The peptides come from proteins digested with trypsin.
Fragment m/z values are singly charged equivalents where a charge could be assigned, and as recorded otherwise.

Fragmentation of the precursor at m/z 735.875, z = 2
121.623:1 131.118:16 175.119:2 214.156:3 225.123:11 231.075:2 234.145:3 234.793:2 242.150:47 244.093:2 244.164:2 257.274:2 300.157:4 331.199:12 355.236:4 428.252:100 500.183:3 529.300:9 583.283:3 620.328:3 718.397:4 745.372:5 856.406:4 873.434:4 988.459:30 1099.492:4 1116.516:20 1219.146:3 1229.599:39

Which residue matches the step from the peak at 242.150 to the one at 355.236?
Peak-to-peak difference 113.086; matches leucine or isoleucine (L/I), residue mass 113.084.

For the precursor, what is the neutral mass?
1469.735 Da, which is the difference m/z − 1.00728 multiplied by 2.

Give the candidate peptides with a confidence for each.
LQLQDQSETPPSK
Estimated confidence: 0.99
Other possibilities: none

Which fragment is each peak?
214.156 a2, 225.123 b2-NH3, 234.145 y2, 242.150 b2, 244.093 internal QD, 331.199 y3, 355.236 b3, 428.252 y4, 529.300 y5, 745.372 y7, 856.406 y8-NH3, 873.434 y8, 988.459 y9, 1099.492 y10-NH3, 1116.516 y10, 1229.599 y11

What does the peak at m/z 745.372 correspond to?
m/z 745.372 is labelled y7, which refers to the last 7 residues (SETPPSK), charge 1+.

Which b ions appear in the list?
b2 and b3.

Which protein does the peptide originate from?
DNA topoisomerase 2-binding protein 1 (LOC113492968, A0A7E5VE29, Trichoplusia ni), residues 976 to 988.